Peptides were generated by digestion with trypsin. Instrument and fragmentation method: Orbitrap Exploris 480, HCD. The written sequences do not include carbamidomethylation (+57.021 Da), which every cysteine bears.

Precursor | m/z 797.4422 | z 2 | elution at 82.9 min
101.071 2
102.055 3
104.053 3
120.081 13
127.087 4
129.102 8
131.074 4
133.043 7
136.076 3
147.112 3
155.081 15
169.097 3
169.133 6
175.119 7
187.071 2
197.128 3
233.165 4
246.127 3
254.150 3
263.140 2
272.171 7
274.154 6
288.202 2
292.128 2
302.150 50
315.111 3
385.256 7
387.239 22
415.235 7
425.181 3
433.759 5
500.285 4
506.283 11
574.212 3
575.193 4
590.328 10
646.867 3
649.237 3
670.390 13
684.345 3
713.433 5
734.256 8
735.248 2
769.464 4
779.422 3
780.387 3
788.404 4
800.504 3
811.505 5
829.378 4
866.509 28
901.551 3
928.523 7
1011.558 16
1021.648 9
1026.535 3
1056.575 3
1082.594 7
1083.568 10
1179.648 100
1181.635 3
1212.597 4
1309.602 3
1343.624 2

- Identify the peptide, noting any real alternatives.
  GPFIPAPSNPILSQR
How sure: 99%

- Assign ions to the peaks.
  101.07 [Imm-Q], 120.08 [Imm-F], 127.09 [a2], 155.08 [b2], 169.10 [internal PA], 175.12 [y1], 274.15 [a3], 302.15 [b3], 387.24 [a4], 415.24 [b4], 506.28 [y9 2+], 590.33 [y11 2+], 646.87 [y12 2+], 713.43 [y6], 1011.56 [y9], 1082.59 [y10], 1179.65 [y11]
Another precursor seems to contribute: CLDCANPGCMEGCPVGIDIPR (3+, m/z 797.67): 272.17 [y2], 385.26 [y3], 500.29 [y4], 670.39 [y6], 734.26 [b6], 866.51 [y8], 1026.54 [y9], 1083.57 [y10], 1212.60 [y11]